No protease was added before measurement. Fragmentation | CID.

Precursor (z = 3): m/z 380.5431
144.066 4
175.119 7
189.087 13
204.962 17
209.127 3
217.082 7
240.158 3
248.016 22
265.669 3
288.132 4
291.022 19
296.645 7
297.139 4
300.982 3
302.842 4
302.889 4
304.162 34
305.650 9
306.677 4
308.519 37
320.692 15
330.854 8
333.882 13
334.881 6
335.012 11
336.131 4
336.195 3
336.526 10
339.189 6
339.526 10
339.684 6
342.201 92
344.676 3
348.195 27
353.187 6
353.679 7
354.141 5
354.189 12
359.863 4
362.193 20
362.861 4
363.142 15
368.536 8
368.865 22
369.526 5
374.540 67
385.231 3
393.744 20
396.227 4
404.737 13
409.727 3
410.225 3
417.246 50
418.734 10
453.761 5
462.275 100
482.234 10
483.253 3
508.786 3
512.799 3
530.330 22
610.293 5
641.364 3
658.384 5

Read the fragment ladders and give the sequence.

Converting the precursor at m/z 380.5431 (3+) to neutral mass gives 1138.607 Da.

y series, C-terminal end first, starting from the mass of water plus a proton (19.018):
y1 175.119: +156.101 = R
y2 304.162: +129.043 = E
y3 417.246: +113.084 = L/I
y4 530.330: +113.084 = L/I
y5 658.384: +128.054 = Q
Step from the final y ion to the whole peptide (MH+): 481.23 = a stretch that the mass alone does not identify

b series, read from the N-terminus, starting from a proton (1.007):
b2 217.082: +216.075 = a gap that may be C + L/I, or D + T, or E + S (this step gives no order)
b3 354.141: +137.059 = H
b4 482.234: +128.093 = K
b5 610.293: +128.059 = Q

From these steps alone: [216.075 Da]HKQLLER. Mass does not tell L from I, so L stands for either.

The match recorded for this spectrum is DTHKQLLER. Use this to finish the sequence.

DT accounts for the 216.075 gap (calc. 216.075).
Calculated mass 1138.609 Da; observed 1138.607 Da.

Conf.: almost certain
Peak assignments: {"175.119": "y1+", "304.162": "y2+", "417.246": "y3+", "209.127": "y3++", "530.330": "y4+", "265.669": "y4++", "658.384": "y5+", "393.744": "y6++", "462.275": "y7++", "308.519": "y7+++", "512.799": "y8++", "342.201": "y8+++", "217.082": "b2+", "354.141": "b3+", "482.234": "b4+", "610.293": "b5+", "305.650": "b5++", "362.193": "b6++", "418.734": "b7++", "483.253": "b8++", "641.364": "y5-NH3+", "320.692": "y5-H2O++", "385.231": "y6-NH3++", "453.761": "y7-NH3++", "336.131": "b3-H2O+", "296.645": "b5-H2O++", "297.139": "b5-NH3++", "353.187": "b6-H2O++", "353.679": "b6-NH3++", "409.727": "b7-H2O++", "410.225": "b7-NH3++", "189.087": "a2+", "374.540": "prec-H2O+++"}